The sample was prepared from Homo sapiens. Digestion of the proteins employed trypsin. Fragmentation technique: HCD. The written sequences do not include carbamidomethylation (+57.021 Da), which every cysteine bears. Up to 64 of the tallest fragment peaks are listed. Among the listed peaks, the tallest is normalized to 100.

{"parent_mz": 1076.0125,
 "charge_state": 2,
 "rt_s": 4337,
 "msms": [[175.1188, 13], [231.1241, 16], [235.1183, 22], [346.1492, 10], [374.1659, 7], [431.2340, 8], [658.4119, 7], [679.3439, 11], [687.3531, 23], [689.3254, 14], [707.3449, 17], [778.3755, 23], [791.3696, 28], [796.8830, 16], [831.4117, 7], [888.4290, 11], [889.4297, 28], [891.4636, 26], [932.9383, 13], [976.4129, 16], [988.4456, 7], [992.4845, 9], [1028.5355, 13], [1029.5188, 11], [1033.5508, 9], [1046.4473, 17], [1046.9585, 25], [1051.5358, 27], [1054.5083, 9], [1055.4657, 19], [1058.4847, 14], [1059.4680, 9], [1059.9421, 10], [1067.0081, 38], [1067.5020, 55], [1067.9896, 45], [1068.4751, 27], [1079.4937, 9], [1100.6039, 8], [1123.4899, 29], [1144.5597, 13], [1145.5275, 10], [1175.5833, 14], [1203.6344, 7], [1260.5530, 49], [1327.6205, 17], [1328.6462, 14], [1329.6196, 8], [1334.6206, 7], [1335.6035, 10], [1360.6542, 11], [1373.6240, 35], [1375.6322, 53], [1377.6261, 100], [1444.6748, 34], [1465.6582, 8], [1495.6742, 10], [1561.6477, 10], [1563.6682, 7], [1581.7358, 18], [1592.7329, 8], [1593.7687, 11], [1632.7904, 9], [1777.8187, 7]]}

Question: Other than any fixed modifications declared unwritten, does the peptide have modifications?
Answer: No, none.

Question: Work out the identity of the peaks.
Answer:
m/z 175.1188: y1 +R
m/z 431.2340: y4 +AQG
m/z 687.3531: y7 +GAQ
m/z 976.4129: y9 +CE
m/z 1123.4899: y10 +F
m/z 1260.5530: y11 +H
m/z 1373.6240: y12 +L
m/z 1444.6748: y13 +A
m/z 1581.7358: y14 +H
m/z 791.3696: y14^2
m/z 889.4297: y16^2 +PV
m/z 932.9383: y17^2 +S
m/z 374.1659: b4
m/z 707.3449: b7 +PVH
m/z 778.3755: b8 +A
m/z 891.4636: b9 +L
m/z 1028.5355: b10 +H
m/z 1175.5833: b11 +F
m/z 1335.6035: b12 +C
m/z 1592.7329: b15 +EGA
m/z 988.4456: y18-17^2
m/z 689.3254: b7-18
m/z 1067.0081: precursor-18^2
m/z 1067.5020: precursor-17^2

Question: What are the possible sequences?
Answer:
* GTQSPVHALHFCEGAQAQGR, probability 99%

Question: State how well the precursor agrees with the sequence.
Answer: With a calculated m/z of 1076.0111, the error comes to +1.3 ppm.

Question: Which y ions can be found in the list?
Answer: y1, y4, y7, y9, y10, y11, y12, y13, y14, y16 and y17.

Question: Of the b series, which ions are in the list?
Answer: b4, b7, b8, b9, b10, b11, b12 and b15.

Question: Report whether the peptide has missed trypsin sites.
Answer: Zero missed sites.